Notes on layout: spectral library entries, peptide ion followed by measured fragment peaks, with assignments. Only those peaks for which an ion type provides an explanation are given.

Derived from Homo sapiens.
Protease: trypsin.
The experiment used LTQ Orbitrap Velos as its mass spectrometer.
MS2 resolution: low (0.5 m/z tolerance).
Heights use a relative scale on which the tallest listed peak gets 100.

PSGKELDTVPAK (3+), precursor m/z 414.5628
(129.09, 15) = y_1-H2O,(147.12, 7) = y_1,(157.08, 4) = a_2,(185.19, 5) = b_2,(201.17, 3) = y_2-NH3,(218.18, 3) = y_2,(224.22, 2) = b_3-H2O,(315.32, 40) = y_3
(364.43, 11) = b_7^2+,(370.46, 8) = b_4,(455.57, 9) = b_9-H2O^2+,(499.15, 10) = b_5,(515.35, 25) = y_5,(516.45, 9) = y_5 iso1,(529.52, 27) = y_10^2+,(564.00, 13) = y_11-H2O^2+
(573.05, 100) = y_11^2+,(612.45, 7) = b_6,(630.40, 19) = y_6,(631.48, 6) = y_6 iso1,(727.51, 3) = b_7,(743.53, 9) = y_7,(744.57, 3) = y_7 iso1,(872.55, 4) = y_8
(873.65, 2) = y_8 iso1,(927.51, 5) = b_9,(928.56, 2) = b_9 iso1
How sure: very high

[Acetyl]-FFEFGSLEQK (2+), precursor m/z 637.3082
(258.21, 2) = y_2-NH3,(309.18, 31) = a_2,(319.24, 23) = b_2-H2O,(337.29, 24) = b_2,(386.22, 4) = y_3-H2O,(466.26, 34) = b_3,(467.25, 6) = b_3 iso1,(517.36, 7) = y_4
(542.98, 11) = y_9^2+,(604.41, 14) = y_5,(605.45, 7) = y_5 iso1,(661.40, 49) = y_6,(662.30, 17) = y_6 iso1,(670.36, 7) = b_5,(739.42, 6) = b_6-H2O,(808.49, 100) = y_7
(809.53, 26) = y_7 iso1,(919.44, 10) = y_8-H2O,(937.55, 81) = y_8,(938.57, 30) = y_8 iso1,(1084.59, 5) = y_9,(1127.67, 4) = b_9
How sure: high